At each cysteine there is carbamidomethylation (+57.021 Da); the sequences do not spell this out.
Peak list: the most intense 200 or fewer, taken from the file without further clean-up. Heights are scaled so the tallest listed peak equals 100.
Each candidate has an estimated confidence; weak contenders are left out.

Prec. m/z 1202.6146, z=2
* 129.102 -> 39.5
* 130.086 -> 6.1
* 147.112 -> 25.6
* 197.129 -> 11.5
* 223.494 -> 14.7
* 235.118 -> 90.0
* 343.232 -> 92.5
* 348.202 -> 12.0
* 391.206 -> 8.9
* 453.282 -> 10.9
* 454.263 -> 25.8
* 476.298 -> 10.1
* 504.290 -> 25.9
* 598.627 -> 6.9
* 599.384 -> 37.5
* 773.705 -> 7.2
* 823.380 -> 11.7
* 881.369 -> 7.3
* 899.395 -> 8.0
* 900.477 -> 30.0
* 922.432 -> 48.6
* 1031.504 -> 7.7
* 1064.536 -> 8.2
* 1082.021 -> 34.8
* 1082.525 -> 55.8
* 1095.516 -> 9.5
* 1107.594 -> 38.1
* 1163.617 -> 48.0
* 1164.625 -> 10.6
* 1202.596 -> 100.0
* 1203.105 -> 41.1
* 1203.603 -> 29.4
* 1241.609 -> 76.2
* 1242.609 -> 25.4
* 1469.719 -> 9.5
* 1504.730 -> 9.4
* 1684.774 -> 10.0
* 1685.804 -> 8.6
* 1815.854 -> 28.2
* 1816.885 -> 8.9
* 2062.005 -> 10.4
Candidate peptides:
1. IKPHLMSQEVPEDWDKQPVK, 99%
Chemical formula: C108H170N28O32S
Precursor error: -4.6 ppm
Matched intensity: 65%
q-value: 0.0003
Marked peaks: 129.102 y1-H2O; 130.086 y1-NH3; 147.112 y1; 197.129 internal-VP; 235.118 internal-PH; 343.232 y3; 348.202 internal-PHL; 453.282 y4-H2O; 454.263 y4-NH3; 476.298 b4; 599.384 y5; 900.477 y7; 1031.504 b17++; 1064.536 b9; 1082.021 y18++; 1082.525 y18++ isotope; 1163.617 b10; 1164.625 b10 isotope; 1241.609 y10; 1242.609 y10 isotope; 1469.719 y12; 1504.730 b13; 1815.854 y15; 2062.005 b17

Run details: Organism: Mus musculus. Experimental condition: material: male germ cells; fraction: fraction 2. Digestion was done with trypsin. Mass spectrometer Q Exactive HF, fragmentation HCD.